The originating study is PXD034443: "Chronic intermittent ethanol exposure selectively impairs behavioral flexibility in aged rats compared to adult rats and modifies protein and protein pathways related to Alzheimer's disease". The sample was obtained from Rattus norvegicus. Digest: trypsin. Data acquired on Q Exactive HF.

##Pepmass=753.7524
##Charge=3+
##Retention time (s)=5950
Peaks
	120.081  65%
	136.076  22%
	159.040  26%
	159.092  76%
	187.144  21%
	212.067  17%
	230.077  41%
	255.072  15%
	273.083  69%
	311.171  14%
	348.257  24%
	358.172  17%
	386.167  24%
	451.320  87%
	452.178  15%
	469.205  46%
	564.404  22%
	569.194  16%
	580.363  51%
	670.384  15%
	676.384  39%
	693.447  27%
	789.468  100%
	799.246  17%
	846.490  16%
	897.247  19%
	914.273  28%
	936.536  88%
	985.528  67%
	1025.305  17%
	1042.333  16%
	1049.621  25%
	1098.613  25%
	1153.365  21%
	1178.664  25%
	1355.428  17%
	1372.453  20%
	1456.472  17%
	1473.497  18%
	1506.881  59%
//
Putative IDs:
1) (+304.21)-EELLFLEMEQLEK(+304.21), confident
PTMs: a TMTpro tag on the N-terminus and a TMTpro tag on K13 | Error: -0.5 ppm | Intensity explained: 38% | Backbone bonds with an ion: 8 of 12 | Protein match: Protein phosphatase 4, regulatory subunit 4 (Ppp4r4, A0A8I6ADF5) | Protein's organism: Rattus norvegicus | Stretches of unproven order: E1-L3, M8-Q10
Annotation:
120.081 → imm. F
451.320 → y1
580.363 → y2
676.384 → b3
693.447 → y3
789.468 → b4
936.536 → b5
1049.621 → b6
1178.664 → b7